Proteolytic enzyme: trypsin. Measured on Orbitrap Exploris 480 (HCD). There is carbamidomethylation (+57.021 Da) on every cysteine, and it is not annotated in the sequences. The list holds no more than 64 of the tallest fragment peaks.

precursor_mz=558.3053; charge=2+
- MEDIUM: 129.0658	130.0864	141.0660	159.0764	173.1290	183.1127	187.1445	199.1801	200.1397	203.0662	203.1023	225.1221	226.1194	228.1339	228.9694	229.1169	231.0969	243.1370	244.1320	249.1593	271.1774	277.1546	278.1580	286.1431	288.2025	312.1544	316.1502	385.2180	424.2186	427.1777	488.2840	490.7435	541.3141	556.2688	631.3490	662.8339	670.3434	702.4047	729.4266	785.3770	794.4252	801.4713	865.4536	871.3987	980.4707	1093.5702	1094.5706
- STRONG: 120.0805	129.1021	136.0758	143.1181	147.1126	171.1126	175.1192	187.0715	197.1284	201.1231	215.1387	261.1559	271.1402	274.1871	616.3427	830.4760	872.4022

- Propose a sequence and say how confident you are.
  #1 DAVTIQAEIR [0.99]

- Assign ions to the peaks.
  175.1192 is y1, 830.4760 is y7, 187.0715 is b2, 616.3427 is y5, 729.4266 is y6, 159.0764 is a2, 271.1774 is y2-NH3, 288.2025 is y2, 488.2840 is y4, 286.1431 is b3

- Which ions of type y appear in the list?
  y1, y2, y4, y5, y6 and y7.

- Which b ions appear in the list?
  b2 and b3.

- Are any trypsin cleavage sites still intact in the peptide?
  None.

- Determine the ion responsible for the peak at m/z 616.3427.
  m/z 616.3427, ion y5, the last 5 residues (QAEIR), charge 1+.